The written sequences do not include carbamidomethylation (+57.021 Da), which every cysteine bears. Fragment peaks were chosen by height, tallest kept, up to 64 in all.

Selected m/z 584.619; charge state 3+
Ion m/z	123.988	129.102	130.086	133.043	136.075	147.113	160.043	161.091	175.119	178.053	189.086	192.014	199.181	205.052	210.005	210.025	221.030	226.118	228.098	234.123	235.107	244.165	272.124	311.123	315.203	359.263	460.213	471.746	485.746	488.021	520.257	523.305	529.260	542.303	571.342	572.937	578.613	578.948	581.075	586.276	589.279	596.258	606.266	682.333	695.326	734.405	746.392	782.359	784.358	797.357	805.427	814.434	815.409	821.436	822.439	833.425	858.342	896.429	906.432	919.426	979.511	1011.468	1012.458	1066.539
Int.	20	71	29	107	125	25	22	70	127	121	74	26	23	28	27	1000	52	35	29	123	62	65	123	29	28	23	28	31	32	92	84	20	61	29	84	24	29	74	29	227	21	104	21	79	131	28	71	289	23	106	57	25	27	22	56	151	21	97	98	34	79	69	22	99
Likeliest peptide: RGLTGGFGSHSVCGGFR
How sure: 0.90
Explained intensity: 27%
Bonds covered: 7 of 16
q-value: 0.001
Cleavage: one end was not made by the enzyme
Stretches of unproven order: R1-G6, F7-G8, C13-F16
Interpreted peaks: 782.359: y7 | 833.425: b9 | 695.326: y6 | 175.119: y1 | 133.043: Imm-C(cam) | 596.258: y5 | 520.257: b11-H2O²⁺ | 746.392: b8 | 529.260: b11²⁺ | 805.427: a9 | 919.426: y8 | 485.746: b10²⁺ | 578.613: precursor-H2O³⁺ | 542.303: b6 | 460.213: y8²⁺ | 815.409: b9-H2O

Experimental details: The sample was prepared from Homo sapiens. Single hairs solubilised by ultrasonication in DTT/ammonium bicarbonate/sodium dodecanoate, alkylated, detergent removed by ethyl acetate extraction, spin-filter concentrated, trypsin digested; nano-LC C18 107-min gradient, Q Exactive Plus, positive mode, data-dependent top-10 HCD. Experimental condition: material: hair. The enzyme used for digestion was trypsin. The technique used to fragment the peptides was HCD.